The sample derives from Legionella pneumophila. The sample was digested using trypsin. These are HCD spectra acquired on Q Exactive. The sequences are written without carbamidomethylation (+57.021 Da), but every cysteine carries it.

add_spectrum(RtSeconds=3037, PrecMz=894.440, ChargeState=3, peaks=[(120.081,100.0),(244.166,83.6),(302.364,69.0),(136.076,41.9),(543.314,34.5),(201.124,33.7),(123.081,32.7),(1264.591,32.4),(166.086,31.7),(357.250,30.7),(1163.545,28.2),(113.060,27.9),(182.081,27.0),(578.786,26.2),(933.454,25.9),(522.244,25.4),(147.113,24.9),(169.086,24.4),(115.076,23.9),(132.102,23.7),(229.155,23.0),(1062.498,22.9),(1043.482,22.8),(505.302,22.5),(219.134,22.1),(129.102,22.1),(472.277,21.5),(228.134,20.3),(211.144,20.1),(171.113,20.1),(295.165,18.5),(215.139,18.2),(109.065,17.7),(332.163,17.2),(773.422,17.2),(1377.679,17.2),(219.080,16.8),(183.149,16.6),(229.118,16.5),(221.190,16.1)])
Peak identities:
y1 147.113
y2 244.166
y3 357.250
y4 472.277
y5 543.314
y7 773.422
y8 933.454
y9 1062.498
y10 1163.545
y11 1264.591
y12 1377.679
b2 219.080
b3 332.163
y1-H2O 129.102
b11-NH3 1043.482
Match: M(+15.99)ALQNAASVASLMLTTECMVADLPK, 0.98
PTMs: oxidation on M1
Chemical formula: C112H193N29O38S4
Theoretical neutral mass: 2680.2944 Da
Share of listed intensity explained: 37%
Backbone bonds with an ion: 13 of 24
Stretches of unproven order: M1-A2, Q4-M13, M19-V20